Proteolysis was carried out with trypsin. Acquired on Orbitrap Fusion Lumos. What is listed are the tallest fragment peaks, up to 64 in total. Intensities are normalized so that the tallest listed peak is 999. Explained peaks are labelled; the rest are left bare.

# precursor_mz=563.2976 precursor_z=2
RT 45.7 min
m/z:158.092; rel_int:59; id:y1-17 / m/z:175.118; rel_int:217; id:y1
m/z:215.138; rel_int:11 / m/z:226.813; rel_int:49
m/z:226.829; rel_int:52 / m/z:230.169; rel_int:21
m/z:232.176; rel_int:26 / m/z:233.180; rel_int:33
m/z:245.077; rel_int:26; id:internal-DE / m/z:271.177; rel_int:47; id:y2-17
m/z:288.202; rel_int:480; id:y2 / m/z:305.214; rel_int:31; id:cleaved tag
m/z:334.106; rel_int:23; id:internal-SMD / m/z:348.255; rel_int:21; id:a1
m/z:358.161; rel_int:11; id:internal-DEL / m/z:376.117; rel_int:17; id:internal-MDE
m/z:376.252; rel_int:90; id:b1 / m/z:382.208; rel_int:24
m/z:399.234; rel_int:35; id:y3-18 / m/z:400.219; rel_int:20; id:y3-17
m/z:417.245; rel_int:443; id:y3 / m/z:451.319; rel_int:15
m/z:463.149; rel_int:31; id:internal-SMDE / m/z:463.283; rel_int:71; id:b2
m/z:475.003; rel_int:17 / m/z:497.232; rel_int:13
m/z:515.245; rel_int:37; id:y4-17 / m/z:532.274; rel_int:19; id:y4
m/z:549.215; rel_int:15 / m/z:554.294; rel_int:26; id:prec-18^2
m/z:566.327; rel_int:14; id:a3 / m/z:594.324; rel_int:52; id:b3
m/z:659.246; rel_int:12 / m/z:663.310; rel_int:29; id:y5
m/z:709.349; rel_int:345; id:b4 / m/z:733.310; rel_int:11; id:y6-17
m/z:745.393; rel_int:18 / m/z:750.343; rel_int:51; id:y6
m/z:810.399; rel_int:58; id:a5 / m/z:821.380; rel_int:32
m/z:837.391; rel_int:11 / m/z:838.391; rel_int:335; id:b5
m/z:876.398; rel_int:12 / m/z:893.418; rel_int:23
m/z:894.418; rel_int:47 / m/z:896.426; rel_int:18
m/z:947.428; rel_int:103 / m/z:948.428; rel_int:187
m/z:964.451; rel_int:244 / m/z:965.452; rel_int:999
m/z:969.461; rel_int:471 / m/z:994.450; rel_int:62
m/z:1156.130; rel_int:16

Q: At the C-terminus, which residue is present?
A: Arginine [R].

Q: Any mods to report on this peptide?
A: Yes. What should be reported: a TMTpro tag on the N-terminus.

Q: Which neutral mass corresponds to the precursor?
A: The neutral mass is 1124.581 Da, from (m/z − 1.00728) × 2.

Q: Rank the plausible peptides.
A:
1. (+304.21)-ASMDELR	very high

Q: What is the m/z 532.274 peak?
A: The ion observed at m/z 532.274 is y4. It represents the last 4 residues (DELR), charge 1+.

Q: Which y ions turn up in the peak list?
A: y1, y2, y3, y4, y5 and y6.